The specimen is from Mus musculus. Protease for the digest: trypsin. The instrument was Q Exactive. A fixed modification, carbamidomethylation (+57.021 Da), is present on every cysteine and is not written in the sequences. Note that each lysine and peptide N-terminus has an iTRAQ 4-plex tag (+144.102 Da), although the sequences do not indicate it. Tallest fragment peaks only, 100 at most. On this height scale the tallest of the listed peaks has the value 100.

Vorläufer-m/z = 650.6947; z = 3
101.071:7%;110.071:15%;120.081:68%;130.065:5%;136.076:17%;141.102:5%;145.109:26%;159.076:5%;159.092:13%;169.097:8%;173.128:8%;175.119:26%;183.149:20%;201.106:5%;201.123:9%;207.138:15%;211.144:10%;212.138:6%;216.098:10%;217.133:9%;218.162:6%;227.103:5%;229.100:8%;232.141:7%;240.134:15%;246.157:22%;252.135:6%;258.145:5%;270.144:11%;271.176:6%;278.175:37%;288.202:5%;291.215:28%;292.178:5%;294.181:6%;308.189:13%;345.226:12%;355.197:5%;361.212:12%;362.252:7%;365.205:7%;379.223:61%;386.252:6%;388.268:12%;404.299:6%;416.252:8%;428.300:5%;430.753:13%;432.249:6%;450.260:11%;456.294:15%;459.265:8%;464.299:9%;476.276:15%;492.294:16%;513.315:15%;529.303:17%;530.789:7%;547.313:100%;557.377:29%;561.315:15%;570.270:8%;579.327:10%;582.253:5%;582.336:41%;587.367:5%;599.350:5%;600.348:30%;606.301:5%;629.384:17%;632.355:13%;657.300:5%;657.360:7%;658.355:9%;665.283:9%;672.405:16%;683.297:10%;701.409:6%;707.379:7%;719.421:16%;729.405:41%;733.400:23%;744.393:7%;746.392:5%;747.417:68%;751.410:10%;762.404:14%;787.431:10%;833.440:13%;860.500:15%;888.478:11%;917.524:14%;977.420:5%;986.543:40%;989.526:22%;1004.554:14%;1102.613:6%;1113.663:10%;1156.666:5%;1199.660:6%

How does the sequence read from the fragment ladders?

The precursor's neutral mass is 1949.062 Da, given m/z 650.6947 and charge 3+.

Take water plus a proton (19.018) as the start and read the y series from the C-terminus:
y1 175.119: +156.101 = R
y2 288.202: +113.083 = L/I
y? 557.377: +269.175 = perhaps L/I + R (order unknown)
y? 672.405: +115.028 = D
y? 787.431: +115.026 = D
y? 888.478: +101.047 = T
y? 989.526: +101.048 = T
y? 1102.613: +113.087 = L/I
y? 1199.660: +97.047 = P
From the final y ion to the whole peptide (MH+): 750.41 = residues not identified by this step

b ladder, read from the N-terminal end, beginning with a proton (1.007):
b1 232.141: +231.134 = S with the terminal +144.10
b2 345.226: +113.085 = L/I
b3 492.294: +147.068 = F
b4 579.327: +87.033 = S
b6 751.410: +172.083 = perhaps A + T (order unknown)

Partial sequence: SLFS(172.083 Da)PLTTDD(269.175 Da)LR. I and L are not distinguished.

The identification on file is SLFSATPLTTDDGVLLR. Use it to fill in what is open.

172.083 = AT (calculated 172.085)
269.175 = GVL (calculated 269.174)
Whole peptide: calculated 1949.059 Da, measured 1949.062.

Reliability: 0.99
Peak labels: y1 +R = 175.119 | y2 +L = 288.202 | y5 +GVL = 557.377 | y6 +D = 672.405 | y7 +D = 787.431 | y8 +T = 888.478 | y9 +T = 989.526 | y10 +L = 1102.613 | y11 +P = 1199.660 | b1 +S = 232.141 | b2 +L = 345.226 | b3 +F = 492.294 | b4 +S = 579.327 | b6 +AT = 751.410 | y2-NH3 = 271.176 | b4-H2O = 561.315 | b5-H2O = 632.355 | b6-H2O = 733.400 | a3 = 464.299 | ATP-H2O internal = 252.135 | ATP internal = 270.144 | immonium F = 120.081 | cleaved tag = 145.109